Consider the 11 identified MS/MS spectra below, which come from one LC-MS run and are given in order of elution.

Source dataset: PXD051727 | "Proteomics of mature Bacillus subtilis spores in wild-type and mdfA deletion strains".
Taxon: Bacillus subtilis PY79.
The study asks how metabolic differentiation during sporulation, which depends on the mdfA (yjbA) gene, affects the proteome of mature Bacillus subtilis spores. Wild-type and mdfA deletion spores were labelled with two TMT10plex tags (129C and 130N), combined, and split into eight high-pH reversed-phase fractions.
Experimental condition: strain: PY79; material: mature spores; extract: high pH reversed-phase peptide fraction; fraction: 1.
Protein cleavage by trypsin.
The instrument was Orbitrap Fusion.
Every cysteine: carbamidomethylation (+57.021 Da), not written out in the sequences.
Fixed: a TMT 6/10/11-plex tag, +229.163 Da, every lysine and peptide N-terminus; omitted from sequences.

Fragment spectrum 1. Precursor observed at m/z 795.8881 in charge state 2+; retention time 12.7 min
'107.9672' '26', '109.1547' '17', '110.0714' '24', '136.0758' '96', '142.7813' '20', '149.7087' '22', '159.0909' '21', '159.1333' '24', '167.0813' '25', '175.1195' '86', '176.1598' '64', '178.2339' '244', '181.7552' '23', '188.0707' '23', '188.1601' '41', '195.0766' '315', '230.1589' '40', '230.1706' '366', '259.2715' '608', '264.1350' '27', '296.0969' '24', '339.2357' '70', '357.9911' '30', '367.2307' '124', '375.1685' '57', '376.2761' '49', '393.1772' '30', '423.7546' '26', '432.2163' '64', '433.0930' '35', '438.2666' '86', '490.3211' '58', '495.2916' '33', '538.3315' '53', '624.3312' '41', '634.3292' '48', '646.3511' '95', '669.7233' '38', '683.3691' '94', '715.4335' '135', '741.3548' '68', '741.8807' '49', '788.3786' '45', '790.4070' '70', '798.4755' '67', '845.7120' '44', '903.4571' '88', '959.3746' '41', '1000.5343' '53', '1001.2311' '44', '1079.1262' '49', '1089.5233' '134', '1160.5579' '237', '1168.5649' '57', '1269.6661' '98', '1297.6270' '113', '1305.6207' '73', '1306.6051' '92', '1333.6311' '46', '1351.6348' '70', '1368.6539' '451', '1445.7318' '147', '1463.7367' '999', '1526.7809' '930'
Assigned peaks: y1 +R at 175.1195, y6 at 646.3511, b1 +H at 367.2307, b2 +A at 438.2666, b3 +G at 495.2916, b4 +E at 624.3312, y9-CH4SO at 903.4571, y11-CH4SO at 1089.5233, y12-CH4SO at 1160.5579, a1 at 339.2357, immonium H at 110.0714, cleaved tag at 230.1706
Best candidate: HAGESM(+15.99)SASEIAR, 90%
Error: -3.4 ppm
Matched intensity: 19%
Bonds covered: 6 of 12
Protein: ATP-dependent protease subunit ClpQ (clpQ, P39070)
Protein positions: 146-158

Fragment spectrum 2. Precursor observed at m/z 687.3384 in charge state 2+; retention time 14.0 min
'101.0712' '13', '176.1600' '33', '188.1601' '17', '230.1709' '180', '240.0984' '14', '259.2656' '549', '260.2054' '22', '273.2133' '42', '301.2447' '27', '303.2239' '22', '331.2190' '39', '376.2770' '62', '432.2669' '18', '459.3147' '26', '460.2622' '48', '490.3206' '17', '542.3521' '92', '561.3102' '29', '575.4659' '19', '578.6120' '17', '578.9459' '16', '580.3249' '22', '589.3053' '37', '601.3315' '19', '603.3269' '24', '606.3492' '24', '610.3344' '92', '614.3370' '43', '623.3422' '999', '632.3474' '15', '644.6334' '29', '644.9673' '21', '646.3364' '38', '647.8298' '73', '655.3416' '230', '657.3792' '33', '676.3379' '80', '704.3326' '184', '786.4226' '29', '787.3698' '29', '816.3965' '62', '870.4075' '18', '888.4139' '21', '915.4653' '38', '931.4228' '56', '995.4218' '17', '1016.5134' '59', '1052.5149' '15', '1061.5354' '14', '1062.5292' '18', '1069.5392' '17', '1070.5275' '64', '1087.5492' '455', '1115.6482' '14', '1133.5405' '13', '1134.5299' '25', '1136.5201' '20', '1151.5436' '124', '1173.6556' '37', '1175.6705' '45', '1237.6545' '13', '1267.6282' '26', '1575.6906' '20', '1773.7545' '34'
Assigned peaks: y1 +K at 376.2770, b1 +T at 331.2190, b2 +E at 460.2622, b3 +E at 589.3053, b4 +D at 704.3326, y2-CH4SO at 459.3147, y3-CH4SO at 606.3492, b5-CH4SO at 787.3698, a1 at 303.2239, a2 at 432.2669, a3 at 561.3102, a4 at 676.3379, precursor-CH4SO^2+ at 655.3416, cleaved tag at 230.1709
Best candidate: TEEDM(+15.99)M(+15.99)K, 90%
Error: +0.2 ppm
Matched intensity: 22%
Bonds covered: 5 of 6
Protein: DNA-directed RNA polymerase subunit alpha (rpoA, P20429)
Protein positions: 281-287

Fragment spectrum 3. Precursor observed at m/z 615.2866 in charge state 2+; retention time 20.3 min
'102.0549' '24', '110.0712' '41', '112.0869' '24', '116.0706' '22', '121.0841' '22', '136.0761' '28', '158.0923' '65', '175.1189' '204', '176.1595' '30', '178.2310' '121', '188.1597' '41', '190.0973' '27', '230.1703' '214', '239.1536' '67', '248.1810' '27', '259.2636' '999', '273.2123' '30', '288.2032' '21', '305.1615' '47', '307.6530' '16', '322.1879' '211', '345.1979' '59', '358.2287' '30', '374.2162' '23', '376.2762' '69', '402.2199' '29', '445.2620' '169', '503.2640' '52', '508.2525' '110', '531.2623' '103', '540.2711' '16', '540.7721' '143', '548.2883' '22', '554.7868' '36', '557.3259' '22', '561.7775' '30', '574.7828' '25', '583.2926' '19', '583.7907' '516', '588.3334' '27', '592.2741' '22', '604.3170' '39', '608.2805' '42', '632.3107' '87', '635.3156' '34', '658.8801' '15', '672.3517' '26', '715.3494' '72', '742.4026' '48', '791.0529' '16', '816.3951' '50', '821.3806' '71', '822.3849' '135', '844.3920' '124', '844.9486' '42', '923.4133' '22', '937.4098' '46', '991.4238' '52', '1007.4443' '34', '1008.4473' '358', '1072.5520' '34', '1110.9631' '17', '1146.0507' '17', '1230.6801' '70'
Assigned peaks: y1 +R at 175.1189, y2 +F at 322.1879, b1 +D at 345.1979, b2 +G at 402.2199, b3 +E at 531.2623, b4 +T at 632.3107, y1-NH3 at 158.0923, y2-NH3 at 305.1615, y5-CH4SO at 635.3156, y7-CH4SO at 821.3806, b5-CH4SO at 715.3494, b6-CH4SO at 844.3920, a3 at 503.2640, a4 at 604.3170, precursor-CH4SO^2+ at 583.2926, immonium E at 102.0549, immonium R-NH3 at 112.0869, cleaved tag at 230.1703
Best candidate: DGETM(+15.99)EFR, 99%
Error: -0.8 ppm
Matched intensity: 28%
Bonds covered: 6 of 7
Protein: Oligopeptide transport ATP-binding protein OppF (oppF, P24137)
Protein positions: 279-286

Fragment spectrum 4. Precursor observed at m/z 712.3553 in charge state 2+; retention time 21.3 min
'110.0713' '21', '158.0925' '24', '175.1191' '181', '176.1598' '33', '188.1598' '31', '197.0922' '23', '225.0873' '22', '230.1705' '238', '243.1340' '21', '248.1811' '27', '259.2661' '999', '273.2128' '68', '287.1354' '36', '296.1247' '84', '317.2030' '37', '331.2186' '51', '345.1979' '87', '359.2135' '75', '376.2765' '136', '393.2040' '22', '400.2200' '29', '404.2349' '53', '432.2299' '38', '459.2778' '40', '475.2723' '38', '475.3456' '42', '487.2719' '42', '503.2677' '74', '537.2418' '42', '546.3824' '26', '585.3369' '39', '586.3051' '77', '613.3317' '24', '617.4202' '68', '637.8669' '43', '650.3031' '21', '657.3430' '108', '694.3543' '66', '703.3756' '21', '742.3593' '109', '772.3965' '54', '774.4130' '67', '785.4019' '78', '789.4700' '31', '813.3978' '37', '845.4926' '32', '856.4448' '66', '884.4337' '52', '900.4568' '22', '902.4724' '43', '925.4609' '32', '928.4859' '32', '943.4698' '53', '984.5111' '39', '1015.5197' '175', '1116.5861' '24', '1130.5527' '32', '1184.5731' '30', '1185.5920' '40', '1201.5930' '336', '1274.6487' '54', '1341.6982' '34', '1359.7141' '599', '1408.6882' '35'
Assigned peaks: y1 +R at 175.1191, y6 at 703.3756, y7 +A at 774.4130, b1 +D at 345.1979, b2 +S at 432.2299, b3 +A at 503.2677, b4 +M(+15.99) at 650.3031, y1-NH3 at 158.0925, y2-NH3 at 287.1354, y3-NH3 at 400.2200, y9-CH4SO at 928.4859, y10-CH4SO at 1015.5197, b4-CH4SO at 586.3051, b5-CH4SO at 657.3430, b6-CH4SO at 785.4019, b8-CH4SO at 943.4698, b10-CH4SO at 1185.5920, a1 at 317.2030, a2 at 404.2349, a3 at 475.2723, cleaved tag at 230.1705
Best candidate: DSAM(+15.99)AQASLER, 90%
Error: -1.1 ppm
Matched intensity: 29%
Bonds covered: 6 of 10
Protein: Histidinol-phosphatase (hisK, O34411)
Protein positions: 56-66

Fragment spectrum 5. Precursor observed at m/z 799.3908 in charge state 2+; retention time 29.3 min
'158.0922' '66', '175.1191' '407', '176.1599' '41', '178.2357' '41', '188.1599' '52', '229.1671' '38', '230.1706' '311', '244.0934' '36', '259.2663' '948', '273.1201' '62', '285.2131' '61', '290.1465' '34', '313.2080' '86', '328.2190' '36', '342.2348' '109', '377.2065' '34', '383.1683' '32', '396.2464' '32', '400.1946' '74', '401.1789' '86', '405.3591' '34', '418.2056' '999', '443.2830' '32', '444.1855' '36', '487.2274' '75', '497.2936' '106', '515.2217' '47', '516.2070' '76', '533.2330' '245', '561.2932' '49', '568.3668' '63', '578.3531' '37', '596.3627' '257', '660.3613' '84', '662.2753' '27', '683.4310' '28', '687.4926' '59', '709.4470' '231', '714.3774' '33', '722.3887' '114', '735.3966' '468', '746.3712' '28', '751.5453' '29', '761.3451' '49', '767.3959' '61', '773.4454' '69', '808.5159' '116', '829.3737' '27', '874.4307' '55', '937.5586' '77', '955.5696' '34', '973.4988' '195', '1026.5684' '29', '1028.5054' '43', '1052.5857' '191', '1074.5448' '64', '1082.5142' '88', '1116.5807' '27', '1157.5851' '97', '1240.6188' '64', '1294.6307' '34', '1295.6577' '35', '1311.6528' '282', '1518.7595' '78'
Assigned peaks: y1 +R at 175.1191, y2 +D at 290.1465, y3 +Q at 418.2056, y4 +D at 533.2330, y5 +E at 662.2753, y6 +V at 761.3451, y7 +I at 874.4307, y8 +V at 973.4988, y9 +T at 1074.5448, b1 +M(+15.99) at 377.2065, y1-NH3 at 158.0922, y2-NH3 at 273.1201, y3-H2O at 400.1946, y3-NH3 at 401.1789, y4-H2O at 515.2217, y4-NH3 at 516.2070, y10-CH4SO at 1157.5851, b3-CH4SO at 561.2932, b4-CH4SO at 660.3613, b5-CH4SO at 773.4454, b8-CH4SO at 1116.5807, precursor-CH4SO^2+ at 767.3959, cleaved tag at 230.1706
Best candidate: M(+15.99)M(+15.99)TVIVEDQDR, 99%
Error: -1.2 ppm
Matched intensity: 43%
Bonds covered: 10 of 10

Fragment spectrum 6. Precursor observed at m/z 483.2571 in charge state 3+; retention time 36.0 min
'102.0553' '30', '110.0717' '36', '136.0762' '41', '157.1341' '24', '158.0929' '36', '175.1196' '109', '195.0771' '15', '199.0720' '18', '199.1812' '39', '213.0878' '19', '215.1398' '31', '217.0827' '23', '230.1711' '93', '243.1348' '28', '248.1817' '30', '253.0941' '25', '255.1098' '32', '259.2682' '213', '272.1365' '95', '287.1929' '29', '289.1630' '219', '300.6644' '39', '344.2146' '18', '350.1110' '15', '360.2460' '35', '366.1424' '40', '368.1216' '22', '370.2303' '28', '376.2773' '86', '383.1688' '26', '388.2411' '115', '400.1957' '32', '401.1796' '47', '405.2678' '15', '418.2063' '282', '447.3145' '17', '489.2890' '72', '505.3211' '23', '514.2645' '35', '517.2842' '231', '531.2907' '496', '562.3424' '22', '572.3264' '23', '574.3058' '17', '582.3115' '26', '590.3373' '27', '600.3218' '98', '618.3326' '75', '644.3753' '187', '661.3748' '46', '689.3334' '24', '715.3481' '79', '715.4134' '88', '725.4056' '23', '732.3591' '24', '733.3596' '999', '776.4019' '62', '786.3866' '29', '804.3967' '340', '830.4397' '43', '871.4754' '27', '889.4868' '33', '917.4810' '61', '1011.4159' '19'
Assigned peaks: y1 +R at 175.1196, y2 +N at 289.1630, y3 +E at 418.2063, y4 +I at 531.2907, y5 +L at 644.3753, y6 +A at 715.4134, y7 +D at 830.4397, b1 +G at 287.1929, b2 +T at 388.2411, b3 +E at 517.2842, b4 +T at 618.3326, b5 +D at 733.3596, b6 +A at 804.3967, b7 +L at 917.4810, y1-NH3 at 158.0929, y2-NH3 at 272.1365, y3-H2O at 400.1957, y3-NH3 at 401.1796, y4-NH3 at 514.2645, b2-H2O at 370.2303, b4-H2O at 600.3218, b5-H2O at 715.3481, b6-H2O at 786.3866, a2 at 360.2460, a3 at 489.2890, a4 at 590.3373, a6 at 776.4019, a7 at 889.4868, int. TD-H2O at 199.0720, int. IE-CO at 215.1398, int. TD at 217.0827, int. IE at 243.1348, immonium E at 102.0553, cleaved tag at 230.1711
Best candidate: GTETDALIENR, 99%
Error: -1.6 ppm
Matched intensity: 80%
Bonds covered: 10 of 10
Protein: Guanylate kinase (gmk, O34328)
Protein positions: 139-149

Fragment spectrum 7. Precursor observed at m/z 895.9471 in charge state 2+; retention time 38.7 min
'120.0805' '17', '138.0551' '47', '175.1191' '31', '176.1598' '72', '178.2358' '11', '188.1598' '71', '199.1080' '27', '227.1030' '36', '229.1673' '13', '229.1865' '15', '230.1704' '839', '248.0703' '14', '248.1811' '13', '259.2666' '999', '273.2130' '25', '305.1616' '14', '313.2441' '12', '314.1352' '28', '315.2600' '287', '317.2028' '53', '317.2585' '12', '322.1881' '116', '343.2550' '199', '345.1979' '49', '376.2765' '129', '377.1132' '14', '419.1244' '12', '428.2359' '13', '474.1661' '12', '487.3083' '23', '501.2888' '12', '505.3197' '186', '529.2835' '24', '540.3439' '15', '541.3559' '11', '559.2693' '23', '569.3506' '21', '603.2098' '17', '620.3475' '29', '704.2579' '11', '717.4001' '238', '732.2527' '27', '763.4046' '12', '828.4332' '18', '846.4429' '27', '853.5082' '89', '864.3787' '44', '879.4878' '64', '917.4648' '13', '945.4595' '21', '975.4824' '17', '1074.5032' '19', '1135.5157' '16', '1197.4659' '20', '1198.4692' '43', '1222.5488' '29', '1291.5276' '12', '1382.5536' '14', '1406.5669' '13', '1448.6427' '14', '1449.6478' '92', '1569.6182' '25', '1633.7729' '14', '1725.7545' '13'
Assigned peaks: y1 +K at 376.2765, y2 +E at 505.3197, y3 +D at 620.3475, y4 +P at 717.4001, y5 +E at 846.4429, y6 +E at 975.4824, y7 +C at 1135.5157, y8 +S at 1222.5488, y10 +PE at 1448.6427, b1 +I at 343.2550, b3 +PE at 569.3506, b6 +SCE at 945.4595, b7 +E at 1074.5032, y2-H2O at 487.3083, y5-H2O at 828.4332, a1 at 315.2600, a3 at 541.3559, a6 at 917.4648, int. PES at 314.1352, int. ESC at 377.1132, int. CEE at 419.1244, int. PESC at 474.1661, int. PESCE at 603.2098, int. PESCEE at 732.2527, cleaved tag at 230.1704
Best candidate: IPESCEEPDEK, 99%
Error: -0.7 ppm
Matched intensity: 51%
Bonds covered: 9 of 10
Protein: Uncharacterized zinc-type alcohol dehydrogenase-like protein AdhB (adhB, O06012)
Protein positions: 146-156

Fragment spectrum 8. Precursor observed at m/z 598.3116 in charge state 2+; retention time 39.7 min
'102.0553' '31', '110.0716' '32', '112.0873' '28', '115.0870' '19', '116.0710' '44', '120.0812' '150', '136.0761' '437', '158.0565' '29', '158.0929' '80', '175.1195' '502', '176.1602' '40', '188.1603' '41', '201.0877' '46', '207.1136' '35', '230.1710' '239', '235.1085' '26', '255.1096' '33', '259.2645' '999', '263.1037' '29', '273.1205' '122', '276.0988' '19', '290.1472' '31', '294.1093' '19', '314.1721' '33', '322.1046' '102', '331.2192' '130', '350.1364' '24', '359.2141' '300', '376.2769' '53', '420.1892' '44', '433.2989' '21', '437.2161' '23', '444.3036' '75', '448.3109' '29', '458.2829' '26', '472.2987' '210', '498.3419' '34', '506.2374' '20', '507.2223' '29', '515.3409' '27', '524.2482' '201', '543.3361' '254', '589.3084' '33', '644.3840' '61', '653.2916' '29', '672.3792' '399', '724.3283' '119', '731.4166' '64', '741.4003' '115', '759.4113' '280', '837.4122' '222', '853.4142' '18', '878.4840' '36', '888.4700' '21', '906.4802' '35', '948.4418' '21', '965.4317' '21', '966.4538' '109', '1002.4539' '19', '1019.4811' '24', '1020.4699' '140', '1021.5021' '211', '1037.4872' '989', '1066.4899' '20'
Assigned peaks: y1 +R at 175.1195, y2 +D at 290.1472, y3 +F at 437.2161, y4 +S at 524.2482, y5 +E at 653.2916, y6 +A at 724.3283, y7 +I at 837.4122, b1 +E at 359.2141, b2 +I at 472.2987, b3 +A at 543.3361, b4 +E at 672.3792, b5 +S at 759.4113, b6 +F at 906.4802, b7 +D at 1021.5021, y1-NH3 at 158.0929, y2-NH3 at 273.1205, y3-NH3 at 420.1892, y4-H2O at 506.2374, y4-NH3 at 507.2223, b5-H2O at 741.4003, b6-H2O at 888.4700, a1 at 331.2192, a2 at 444.3036, a3 at 515.3409, a4 at 644.3840, a5 at 731.4166, a6 at 878.4840, precursor-H2O^2+ at 589.3084, int. AE at 201.0877, int. SF-CO at 207.1136, int. SF at 235.1085, int. FD at 263.1037, int. IAE at 314.1721, int. SFD at 350.1364, immonium E at 102.0553, immonium R-NH3 at 112.0873, immonium F at 120.0812, cleaved tag at 230.1710
Best candidate: EIAESFDR, 99%
Error: +0.2 ppm
Matched intensity: 56%
Bonds covered: 7 of 7
Protein: Uncharacterized zinc protease YmxG (ymxG, Q04805)
Protein positions: 63-70

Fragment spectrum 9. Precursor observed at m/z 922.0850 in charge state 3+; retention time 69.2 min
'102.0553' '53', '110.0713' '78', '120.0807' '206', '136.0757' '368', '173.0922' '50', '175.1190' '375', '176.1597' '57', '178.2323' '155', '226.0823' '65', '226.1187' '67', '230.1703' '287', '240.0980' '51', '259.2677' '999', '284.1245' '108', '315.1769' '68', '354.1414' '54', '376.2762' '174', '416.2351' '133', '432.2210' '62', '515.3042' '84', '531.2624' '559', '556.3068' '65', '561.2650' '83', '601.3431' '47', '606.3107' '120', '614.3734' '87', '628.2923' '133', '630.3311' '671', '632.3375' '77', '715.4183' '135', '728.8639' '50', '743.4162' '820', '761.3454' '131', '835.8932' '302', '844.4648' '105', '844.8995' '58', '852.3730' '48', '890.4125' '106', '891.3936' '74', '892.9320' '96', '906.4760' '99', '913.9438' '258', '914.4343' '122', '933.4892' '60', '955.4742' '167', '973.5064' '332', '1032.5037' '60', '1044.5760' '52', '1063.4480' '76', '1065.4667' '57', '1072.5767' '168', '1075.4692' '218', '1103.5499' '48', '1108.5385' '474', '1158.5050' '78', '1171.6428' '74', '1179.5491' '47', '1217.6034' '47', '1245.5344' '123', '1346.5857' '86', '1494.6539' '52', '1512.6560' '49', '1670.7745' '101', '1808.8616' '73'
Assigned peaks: y1 +R at 175.1190, y3 +QE at 432.2210, y4 +E at 561.2650, y6 +AE at 761.3454, y9 +GQE at 1075.4692, b2 +DA at 416.2351, b3 +D at 531.2624, b4 +V at 630.3311, b5 +I at 743.4162, b6 +Y at 906.4760, b8 +SD at 1108.5385, y10-CH4SO at 1158.5050, y11-CH4SO at 1245.5344, y12-CH4SO at 1346.5857, a5 at 715.4183, immonium E at 102.0553, immonium F at 120.0807, immonium Y at 136.0757, cleaved tag at 230.1703
Best candidate: DADVIYSDVFTSM(+15.99)GQEAEEQER, 99%
Error: -1.9 ppm
Matched intensity: 49%
Bonds covered: 11 of 21
Protein: Ornithine carbamoyltransferase (argF, P18186)
Protein positions: 223-244

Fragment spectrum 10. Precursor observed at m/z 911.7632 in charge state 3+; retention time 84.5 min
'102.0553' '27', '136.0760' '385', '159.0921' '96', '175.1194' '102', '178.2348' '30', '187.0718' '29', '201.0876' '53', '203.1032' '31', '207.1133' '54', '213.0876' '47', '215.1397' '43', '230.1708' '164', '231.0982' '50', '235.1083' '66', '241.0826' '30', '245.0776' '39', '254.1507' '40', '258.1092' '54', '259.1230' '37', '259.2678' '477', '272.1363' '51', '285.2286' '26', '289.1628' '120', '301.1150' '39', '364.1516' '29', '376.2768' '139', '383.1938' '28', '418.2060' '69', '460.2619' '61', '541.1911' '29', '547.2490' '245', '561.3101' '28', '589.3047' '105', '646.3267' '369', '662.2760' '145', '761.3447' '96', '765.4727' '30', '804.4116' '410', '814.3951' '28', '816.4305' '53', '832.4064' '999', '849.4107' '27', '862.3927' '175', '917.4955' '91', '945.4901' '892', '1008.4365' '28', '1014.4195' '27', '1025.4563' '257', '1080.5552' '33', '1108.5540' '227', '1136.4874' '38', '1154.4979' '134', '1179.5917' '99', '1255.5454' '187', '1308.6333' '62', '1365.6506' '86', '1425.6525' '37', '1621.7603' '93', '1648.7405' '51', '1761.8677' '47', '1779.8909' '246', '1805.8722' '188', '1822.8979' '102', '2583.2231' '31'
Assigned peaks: y1 +R at 175.1194, y2 +N at 289.1628, y3 +E at 418.2060, y4 +E at 547.2490, y5 +D at 662.2760, y6 +V at 761.3447, y7 +T at 862.3927, y8 +Y at 1025.4563, y9 +E at 1154.4979, y10 +T at 1255.5454, y12 +GL at 1425.6525, b2 +TE at 460.2619, b3 +E at 589.3047, b4 +G at 646.3267, b5 +W at 832.4064, b6 +I at 945.4901, b7 +Y at 1108.5540, b8 +A at 1179.5917, b9 +E at 1308.6333, b10 +G at 1365.6506, y2-NH3 at 272.1363, y8-NH3 at 1008.4365, y9-H2O at 1136.4874, b5-H2O at 814.3951, a3 at 561.3101, a5 at 804.4116, a6 at 917.4955, a7 at 1080.5552, int. EG at 187.0718, int. AE at 201.0876, int. TE-CO at 203.1032, int. YA-CO at 207.1133, int. TE-H2O at 213.0876, int. LT at 215.1397, int. TE at 231.0982, int. YA at 235.1083, int. DE at 245.0776, int. AEG at 258.1092, int. YAE at 364.1516, immonium E at 102.0553, immonium Y at 136.0760, immonium W at 159.0921, cleaved tag at 230.1708
Best candidate: TEEGWIYAEGLTEYTVDEENR, 99%
Error: +0.8 ppm
Matched intensity: 78%
Bonds covered: 19 of 20
Protein: Uncharacterized protein YojF (yojF, O31858)
Protein positions: 71-91

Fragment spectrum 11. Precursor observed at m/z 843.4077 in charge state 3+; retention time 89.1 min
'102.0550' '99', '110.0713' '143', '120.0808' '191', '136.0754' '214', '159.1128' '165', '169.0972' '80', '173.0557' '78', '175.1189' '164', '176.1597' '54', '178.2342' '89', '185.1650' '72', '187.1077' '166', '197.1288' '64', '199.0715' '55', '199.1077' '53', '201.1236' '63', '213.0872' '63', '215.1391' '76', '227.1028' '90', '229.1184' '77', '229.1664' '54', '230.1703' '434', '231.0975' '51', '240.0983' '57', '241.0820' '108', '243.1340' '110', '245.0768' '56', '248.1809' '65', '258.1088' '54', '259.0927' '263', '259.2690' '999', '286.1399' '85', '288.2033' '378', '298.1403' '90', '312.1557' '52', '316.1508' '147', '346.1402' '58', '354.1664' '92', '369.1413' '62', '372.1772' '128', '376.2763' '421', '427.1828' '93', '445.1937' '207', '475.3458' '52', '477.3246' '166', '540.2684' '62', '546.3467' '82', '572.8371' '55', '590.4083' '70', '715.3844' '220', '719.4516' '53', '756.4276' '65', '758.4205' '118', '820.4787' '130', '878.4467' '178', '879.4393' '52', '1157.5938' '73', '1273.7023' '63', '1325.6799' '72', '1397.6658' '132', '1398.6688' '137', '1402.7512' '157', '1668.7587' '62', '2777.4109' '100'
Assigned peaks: y1 +K at 376.2763, y2 +T at 477.3246, y3 +I at 590.4083, y4 +E at 719.4516, b4 at 715.3844, b5 +Y at 878.4467, immonium E at 102.0550, immonium F at 120.0808, immonium Y at 136.0754, cleaved tag at 230.1703
Best candidate: NELEYFESM(+15.99)YEEEITK, 90%
Error: -2.7 ppm
Matched intensity: 25%
Bonds covered: 6 of 15
Protein: PhoH-like protein (phoH, P46343)
Protein positions: 91-106
Probably mixed in: EKIEADEELYLIDVREDEEVAEGM(+15.99)IPQAVHIR [z=5] - y1 at 175.1189, y2 at 288.2033, y7 at 820.4787, b7 at 1273.7023, b8 at 1402.7512, b19 at 2777.4109